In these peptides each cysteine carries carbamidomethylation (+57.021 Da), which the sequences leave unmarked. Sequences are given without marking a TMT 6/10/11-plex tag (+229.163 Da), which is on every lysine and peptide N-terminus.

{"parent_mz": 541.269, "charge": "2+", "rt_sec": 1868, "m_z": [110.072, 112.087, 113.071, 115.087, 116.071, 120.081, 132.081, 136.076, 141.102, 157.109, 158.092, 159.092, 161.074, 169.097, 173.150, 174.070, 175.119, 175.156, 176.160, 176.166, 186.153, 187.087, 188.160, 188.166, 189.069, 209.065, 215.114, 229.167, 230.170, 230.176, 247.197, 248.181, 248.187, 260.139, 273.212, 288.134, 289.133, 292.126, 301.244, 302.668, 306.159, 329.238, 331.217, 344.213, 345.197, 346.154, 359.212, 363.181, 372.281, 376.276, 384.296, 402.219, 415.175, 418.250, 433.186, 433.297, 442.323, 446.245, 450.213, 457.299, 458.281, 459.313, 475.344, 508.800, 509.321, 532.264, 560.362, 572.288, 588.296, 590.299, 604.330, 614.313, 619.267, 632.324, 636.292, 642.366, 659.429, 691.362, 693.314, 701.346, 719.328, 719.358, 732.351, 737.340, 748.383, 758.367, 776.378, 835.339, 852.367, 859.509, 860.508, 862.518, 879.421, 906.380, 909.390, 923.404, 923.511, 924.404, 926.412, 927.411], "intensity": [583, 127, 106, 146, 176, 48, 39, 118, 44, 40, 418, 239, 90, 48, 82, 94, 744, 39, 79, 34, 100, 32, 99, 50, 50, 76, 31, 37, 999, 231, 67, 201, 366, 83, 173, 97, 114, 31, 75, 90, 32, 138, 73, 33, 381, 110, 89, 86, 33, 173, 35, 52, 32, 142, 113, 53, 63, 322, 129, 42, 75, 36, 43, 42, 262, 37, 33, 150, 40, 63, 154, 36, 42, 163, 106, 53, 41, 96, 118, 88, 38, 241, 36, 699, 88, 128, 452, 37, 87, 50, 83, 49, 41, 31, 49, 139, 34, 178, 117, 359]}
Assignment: DTWSGMR, 0.99
Theoretical neutral mass: 1080.5225 Da
Explained intensity: 49%
Source protein: Ribosome biogenesis protein BMS1 homolog (BMS1, Q14692)
Residues: 1124-1130
Neutral mass: 1080.523 Da
Order not fixed by the main ion series: none
Assigned peaks:
112.087	immonium R-NH3
157.109	y1-H2O
158.092	y1-NH3
159.092	immonium W
175.119	y1
230.170	tag ion
289.133	y2-NH3
306.159	y2
345.197	b1
346.154	y3-NH3
363.181	y3
418.250	a2
433.186	y4-NH3
446.245	b2
450.213	y4
532.264	precursor-H2O 2+
604.330	a3
614.313	b3-H2O
619.267	y5-NH3
632.324	b3
636.292	y5
691.362	a4
701.346	b4-H2O
719.328	y6-H2O
719.358	b4
737.340	y6
748.383	a5
758.367	b5-H2O
776.378	b5

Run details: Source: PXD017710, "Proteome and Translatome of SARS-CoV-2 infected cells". The sample derives from Homo sapiens. Conditions of this sample: run type: fraction series; material: cells; fraction: 4. Enzyme used for proteolysis: trypsin. Measured on Q Exactive HF (HCD).